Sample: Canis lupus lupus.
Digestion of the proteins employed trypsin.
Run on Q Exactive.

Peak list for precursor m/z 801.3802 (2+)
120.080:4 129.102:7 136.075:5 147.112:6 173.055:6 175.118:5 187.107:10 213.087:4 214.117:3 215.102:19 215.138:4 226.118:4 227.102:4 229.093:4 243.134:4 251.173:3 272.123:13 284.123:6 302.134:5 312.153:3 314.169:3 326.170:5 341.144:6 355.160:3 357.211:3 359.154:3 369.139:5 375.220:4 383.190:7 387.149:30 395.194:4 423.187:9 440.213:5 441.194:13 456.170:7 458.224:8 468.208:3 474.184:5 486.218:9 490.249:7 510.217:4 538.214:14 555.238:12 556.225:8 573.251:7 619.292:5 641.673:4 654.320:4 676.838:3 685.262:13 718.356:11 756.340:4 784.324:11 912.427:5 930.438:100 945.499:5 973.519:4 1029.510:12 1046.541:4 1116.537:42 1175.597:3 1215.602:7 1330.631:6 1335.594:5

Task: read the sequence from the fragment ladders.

Since the precursor at m/z 801.3802 has charge 2+, its neutral mass is 1600.746 Da.

y series (read from the C-terminus; start 19.018, water plus a proton):
y1 147.112: +128.094 = K
y3 375.220: +228.108 = a gap that fits D + L/I, or E + V, or M + P (order open)
y4 490.249: +115.029 = D
y5 619.292: +129.043 = E
y6 718.356: +99.064 = V
y8 930.438: +212.082 = a gap that fits D + P (order open)
y9 1029.510: +99.072 = V
y10 1116.537: +87.027 = S
y11 1215.602: +99.065 = V
y12 1330.631: +115.029 = D
Between the last y ion and the whole peptide (MH+): 271.12 = a gap that fits D + R (order open)

b ions read from the N-terminal end; the starting point is a proton (1.007):
b2 173.055: +172.048 = a gap that fits D + G (order open)
b3 272.123: +99.068 = V
b4 387.149: +115.026 = D
b5 486.218: +99.069 = V
b6 573.251: +87.033 = S

That gives [172.048 Da]VDVSV[212.082 Da]VED[228.108 Da]K; these steps do not settle the rest.

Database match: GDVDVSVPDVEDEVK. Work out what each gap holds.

172.048: GD, 172.048 by calculation
212.082: PD, 212.080 by calculation
228.108: EV, 228.111 by calculation
Its calculated mass is 1600.747 Da, and the precursor gives 1600.746.

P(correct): 99%
Fragment assignments: 129.102 -> y1-H2O, 147.112 -> y1, 173.055 -> b2, 187.107 -> internal VS, 213.087 -> internal PD, 215.102 -> internal DV, 272.123 -> b3, 284.123 -> internal DVS-H2O, 302.134 -> internal DVS, 312.153 -> internal VPD, 314.169 -> internal VDV, 357.211 -> y3-H2O, 359.154 -> a4, 369.139 -> b4-H2O, 375.220 -> y3, 387.149 -> b4, 441.194 -> internal PDVE, 458.224 -> a5, 468.208 -> b5-H2O, 486.218 -> b5, 490.249 -> y4, 555.238 -> b6-H2O, 556.225 -> internal PDVED, 573.251 -> b6, 619.292 -> y5, 685.262 -> internal PDVEDE, 718.356 -> y6, 912.427 -> y8-H2O, 930.438 -> y8, 1029.510 -> y9, 1116.537 -> y10, 1215.602 -> y11, 1330.631 -> y12